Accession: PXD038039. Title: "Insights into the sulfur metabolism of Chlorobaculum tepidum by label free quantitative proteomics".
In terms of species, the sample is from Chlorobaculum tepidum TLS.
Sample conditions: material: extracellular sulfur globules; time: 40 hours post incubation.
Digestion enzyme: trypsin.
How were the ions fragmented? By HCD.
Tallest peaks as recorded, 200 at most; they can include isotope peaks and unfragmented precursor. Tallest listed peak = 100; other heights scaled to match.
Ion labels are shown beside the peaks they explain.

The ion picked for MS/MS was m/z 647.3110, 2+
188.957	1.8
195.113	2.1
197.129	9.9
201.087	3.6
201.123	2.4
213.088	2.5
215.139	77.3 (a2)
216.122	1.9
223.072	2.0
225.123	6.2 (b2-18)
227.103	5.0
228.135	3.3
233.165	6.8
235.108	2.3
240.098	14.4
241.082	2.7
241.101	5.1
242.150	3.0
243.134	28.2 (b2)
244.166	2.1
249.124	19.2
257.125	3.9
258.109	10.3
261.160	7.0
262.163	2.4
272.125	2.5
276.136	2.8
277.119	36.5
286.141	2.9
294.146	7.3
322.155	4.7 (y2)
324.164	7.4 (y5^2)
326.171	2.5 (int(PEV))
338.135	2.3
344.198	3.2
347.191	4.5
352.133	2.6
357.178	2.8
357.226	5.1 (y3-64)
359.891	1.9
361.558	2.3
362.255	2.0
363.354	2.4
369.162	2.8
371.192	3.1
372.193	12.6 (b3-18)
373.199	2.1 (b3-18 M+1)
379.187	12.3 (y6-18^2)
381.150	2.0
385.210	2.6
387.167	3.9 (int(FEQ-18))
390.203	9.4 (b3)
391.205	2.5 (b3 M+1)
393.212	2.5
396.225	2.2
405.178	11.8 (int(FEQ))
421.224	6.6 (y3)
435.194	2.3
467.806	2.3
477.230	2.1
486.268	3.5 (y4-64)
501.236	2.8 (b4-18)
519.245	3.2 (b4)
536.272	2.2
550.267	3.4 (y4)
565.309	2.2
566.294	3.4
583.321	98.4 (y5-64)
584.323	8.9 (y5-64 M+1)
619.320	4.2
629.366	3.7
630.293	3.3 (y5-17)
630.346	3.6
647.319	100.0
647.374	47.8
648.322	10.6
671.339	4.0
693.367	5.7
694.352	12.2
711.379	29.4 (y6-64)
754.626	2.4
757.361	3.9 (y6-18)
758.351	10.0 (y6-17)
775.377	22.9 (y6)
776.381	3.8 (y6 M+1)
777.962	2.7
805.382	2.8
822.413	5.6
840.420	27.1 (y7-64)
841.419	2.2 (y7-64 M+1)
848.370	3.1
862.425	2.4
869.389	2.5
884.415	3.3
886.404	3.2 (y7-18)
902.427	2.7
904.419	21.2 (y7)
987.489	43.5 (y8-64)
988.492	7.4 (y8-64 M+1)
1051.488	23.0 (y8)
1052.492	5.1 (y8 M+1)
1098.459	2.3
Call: EIFEQPEVM[Oxidation]R, very strong
Formula: C56H88N14O19S | Calculated mass: 1292.6071 Da | Share of listed intensity explained: 54% | Cleavages seen: 7 of 9 | Source protein: Glutamine--fructose-6-phosphate aminotransferase [isomerizing] (glmS, Q8KG38) | Protein positions: 261-270 | Organism: Chlorobaculum tepidum | Measured neutral mass: 1292.607 Da